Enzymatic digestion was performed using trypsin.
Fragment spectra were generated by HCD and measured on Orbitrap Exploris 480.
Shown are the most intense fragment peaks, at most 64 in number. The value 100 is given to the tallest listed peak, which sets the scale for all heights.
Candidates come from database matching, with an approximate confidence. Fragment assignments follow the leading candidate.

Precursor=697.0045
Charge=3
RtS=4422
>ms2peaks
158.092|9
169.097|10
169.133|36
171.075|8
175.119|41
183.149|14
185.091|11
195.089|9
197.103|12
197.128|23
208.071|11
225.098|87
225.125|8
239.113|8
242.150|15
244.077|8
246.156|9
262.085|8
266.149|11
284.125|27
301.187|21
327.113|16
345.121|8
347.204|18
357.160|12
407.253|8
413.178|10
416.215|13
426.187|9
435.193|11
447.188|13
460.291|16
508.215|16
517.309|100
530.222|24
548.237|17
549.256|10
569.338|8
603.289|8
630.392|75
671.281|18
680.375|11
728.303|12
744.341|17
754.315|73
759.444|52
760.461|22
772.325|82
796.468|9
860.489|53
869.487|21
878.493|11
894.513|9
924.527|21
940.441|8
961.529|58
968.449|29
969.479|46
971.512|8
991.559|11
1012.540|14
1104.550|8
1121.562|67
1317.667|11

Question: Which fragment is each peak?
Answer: y(1) at 175.119 | y(2) at 246.156 | y(3) at 347.204 | y(4) at 460.291 | y(5) at 517.309 | y(6) at 630.392 | y(7) at 759.444 | y(8) at 860.489 | y(9) at 961.529 | y(10) at 1121.562 | b(2) at 225.098 | b(5) at 508.215 | b(6) at 671.281 | b(7) at 772.325 | b(8)^2 at 435.193 | b(9) at 968.449 | y(1)-NH3 at 158.092 | b(7)-H2O at 754.315 | b(8)-H2O^2 at 426.187 | a(2) at 197.103 | PA internal at 169.097 | PV-CO internal at 169.133 | PV internal at 197.128 | C(cam)T-H2O internal at 244.077 | C(cam)T internal at 262.085 | PAD internal at 284.125 | PVC(cam) internal at 357.160 | PADY internal at 447.188 | PADYT internal at 548.237

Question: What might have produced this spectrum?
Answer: SHPADYTPVC(cam)TTELGLTAR
Confidence: 0.99
Alternatives: none found

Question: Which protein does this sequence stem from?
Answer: Antioxidant protein LsfA (Rmet_2654, Q1LJZ7), residues 36 to 54.